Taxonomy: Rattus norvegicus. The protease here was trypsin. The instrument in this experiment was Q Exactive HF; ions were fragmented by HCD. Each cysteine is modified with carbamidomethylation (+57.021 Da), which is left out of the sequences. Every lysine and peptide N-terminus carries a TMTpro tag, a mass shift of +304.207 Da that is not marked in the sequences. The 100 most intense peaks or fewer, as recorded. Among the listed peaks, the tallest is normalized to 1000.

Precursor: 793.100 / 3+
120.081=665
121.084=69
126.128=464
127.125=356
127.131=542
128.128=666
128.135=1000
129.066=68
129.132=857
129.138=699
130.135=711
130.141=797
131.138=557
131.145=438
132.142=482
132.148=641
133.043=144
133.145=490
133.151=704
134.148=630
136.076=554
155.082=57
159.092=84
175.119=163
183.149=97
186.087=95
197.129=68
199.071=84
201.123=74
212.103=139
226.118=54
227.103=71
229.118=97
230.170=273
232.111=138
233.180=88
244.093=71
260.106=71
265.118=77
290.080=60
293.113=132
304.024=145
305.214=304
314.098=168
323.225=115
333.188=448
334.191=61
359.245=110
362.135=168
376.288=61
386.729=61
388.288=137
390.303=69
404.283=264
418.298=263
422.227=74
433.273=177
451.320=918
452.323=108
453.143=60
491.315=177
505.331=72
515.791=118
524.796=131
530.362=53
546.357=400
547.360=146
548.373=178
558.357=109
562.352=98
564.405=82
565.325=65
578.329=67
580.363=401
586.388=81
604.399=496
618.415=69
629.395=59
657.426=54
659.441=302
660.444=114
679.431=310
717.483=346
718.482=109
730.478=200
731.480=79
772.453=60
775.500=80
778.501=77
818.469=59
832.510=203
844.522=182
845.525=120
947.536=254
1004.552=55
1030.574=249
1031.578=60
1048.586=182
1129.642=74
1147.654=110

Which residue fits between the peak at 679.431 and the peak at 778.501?
The residue matching the gap of 99.070 is valine (V), residue mass 99.068.

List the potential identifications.
VSLLDDTVYECVVEK
Chance of being right: 0.99

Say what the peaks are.
tag reporter (126.13), tag reporter (127.13), tag reporter (127.13), tag reporter (128.13), tag reporter (128.14), tag reporter (129.13), tag reporter (129.14), tag reporter (130.14), tag reporter (130.14), tag reporter (131.14), tag reporter (131.15), tag reporter (132.14), tag reporter (132.15), immonium C(cam) (133.04), tag reporter (133.15), tag reporter (133.15), tag reporter (134.15), immonium Y (136.08), whole tag (305.21), a1+ (376.29), b1+ (404.28), y1+ (451.32), y1+ iso1 (452.32), internal-YEC (453.14), b2+ (491.32), y2-H2O+ (562.35), y2+ (580.36), b3-H2O+ (586.39), b3+ (604.40), y3+ (679.43), b4+ (717.48), b4+ iso1 (718.48), y4+ (778.50), b5+ (832.51), b6+ (947.54), b7-H2O+ (1030.57), b7-H2O+ iso1 (1031.58), b7+ (1048.59), b8-H2O+ (1129.64), b8+ (1147.65)

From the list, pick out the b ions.
b1, b2, b3, b4, b5, b6, b7 and b8.

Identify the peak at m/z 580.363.
m/z 580.363 = y2+; the last 2 residues (EK), charge 1+.